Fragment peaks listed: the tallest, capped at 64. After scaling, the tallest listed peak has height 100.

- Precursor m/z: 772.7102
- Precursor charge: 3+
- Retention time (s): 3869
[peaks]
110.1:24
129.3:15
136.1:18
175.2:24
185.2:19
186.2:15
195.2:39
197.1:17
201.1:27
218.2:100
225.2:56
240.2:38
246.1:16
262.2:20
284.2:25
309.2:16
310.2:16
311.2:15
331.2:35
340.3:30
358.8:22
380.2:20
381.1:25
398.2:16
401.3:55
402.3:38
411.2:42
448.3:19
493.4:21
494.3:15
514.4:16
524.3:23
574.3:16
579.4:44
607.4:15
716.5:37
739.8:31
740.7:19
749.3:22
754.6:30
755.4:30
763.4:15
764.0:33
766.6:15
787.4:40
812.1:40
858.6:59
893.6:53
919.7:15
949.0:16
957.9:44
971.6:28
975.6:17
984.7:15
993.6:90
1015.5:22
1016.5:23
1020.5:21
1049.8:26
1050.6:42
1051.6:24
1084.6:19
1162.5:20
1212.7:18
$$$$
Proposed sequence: GC[+57.0215]IAEYGSHEQLIAAHGLYAR
How sure: confident, 99%
Modifications: carbamidomethylation on C2 | Chemical formula: C101H154N30O31S | Calculated monoisotopic mass: 2315.1117 Da | Error: -1.3 ppm | Explained intensity: 45% | Cleavages seen: 16 of 20 | Measured neutral mass: 2315.109 Da | Order taken from the database: G1-C2, G7-S8, G17-Y19
Fragment ions:
175.2 → y1
246.1 → y2
579.4 → y5
716.5 → y6
358.8 → y6^2+
787.4 → y7
858.6 → y8
971.6 → y9
1084.6 → y10
1212.7 → y11
448.3 → y12^3+
739.8 → y13^2+
812.1 → y15^2+
893.6 → y16^2+
957.9 → y17^2+
993.6 → y18^2+
218.2 → b2
331.2 → b3
975.6 → b9
949.0 → y17-H2O^2+
984.7 → y18-H2O^2+
110.1 → Imm-H
136.1 → Imm-Y

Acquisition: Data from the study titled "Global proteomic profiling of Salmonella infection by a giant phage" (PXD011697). The proteins were cleaved with trypsin. Instrument for these spectra: Orbitrap Fusion Lumos. Fragment m/z values are accurate only to about 0.5.